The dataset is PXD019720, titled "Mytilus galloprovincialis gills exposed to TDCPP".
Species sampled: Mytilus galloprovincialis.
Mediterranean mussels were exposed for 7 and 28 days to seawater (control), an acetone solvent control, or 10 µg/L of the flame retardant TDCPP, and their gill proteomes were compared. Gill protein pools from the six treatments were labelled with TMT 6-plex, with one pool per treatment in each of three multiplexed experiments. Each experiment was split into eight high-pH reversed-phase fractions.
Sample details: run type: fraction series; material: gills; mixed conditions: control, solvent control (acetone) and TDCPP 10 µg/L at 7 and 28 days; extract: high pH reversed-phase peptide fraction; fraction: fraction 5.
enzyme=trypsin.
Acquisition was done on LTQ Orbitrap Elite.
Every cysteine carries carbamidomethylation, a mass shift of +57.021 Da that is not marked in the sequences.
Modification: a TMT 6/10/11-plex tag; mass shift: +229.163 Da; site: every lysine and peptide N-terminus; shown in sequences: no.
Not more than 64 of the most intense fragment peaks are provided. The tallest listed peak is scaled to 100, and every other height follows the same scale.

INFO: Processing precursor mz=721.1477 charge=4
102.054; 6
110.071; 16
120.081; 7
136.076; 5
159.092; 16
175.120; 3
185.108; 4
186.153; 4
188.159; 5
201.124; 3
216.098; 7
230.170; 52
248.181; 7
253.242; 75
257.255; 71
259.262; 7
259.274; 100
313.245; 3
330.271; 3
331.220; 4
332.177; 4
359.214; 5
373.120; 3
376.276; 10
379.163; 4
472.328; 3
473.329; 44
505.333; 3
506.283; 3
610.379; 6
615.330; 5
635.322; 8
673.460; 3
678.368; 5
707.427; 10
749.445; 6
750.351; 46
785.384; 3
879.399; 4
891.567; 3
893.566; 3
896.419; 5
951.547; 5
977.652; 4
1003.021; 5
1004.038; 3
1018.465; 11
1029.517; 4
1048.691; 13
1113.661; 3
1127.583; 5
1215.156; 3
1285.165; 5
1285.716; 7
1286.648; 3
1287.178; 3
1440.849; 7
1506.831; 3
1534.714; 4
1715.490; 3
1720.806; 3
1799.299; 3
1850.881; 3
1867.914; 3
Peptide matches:
* EFEDERLAGEEWLAFKPK: very strong, 99%
Modified residues: only the fixed ones
Chemical formula: C125[13C]12H208N27[15N]3O37
Theoretical neutral mass: 2880.5630 Da
Explained intensity: 35%
Order not fixed by the main ion series: R6-E11, F15-K16
Annotation:
230.170	tag ion
750.351	b4
473.329	y2
159.092	imm. W
1048.691	y5
1018.465	b6-NH3
376.276	y1
635.322	b3
120.081	imm. F
102.054	imm. E
359.214	b1
1534.714	b11
879.399	b5
331.220	a1
977.652	y4
1720.806	b12
506.283	b2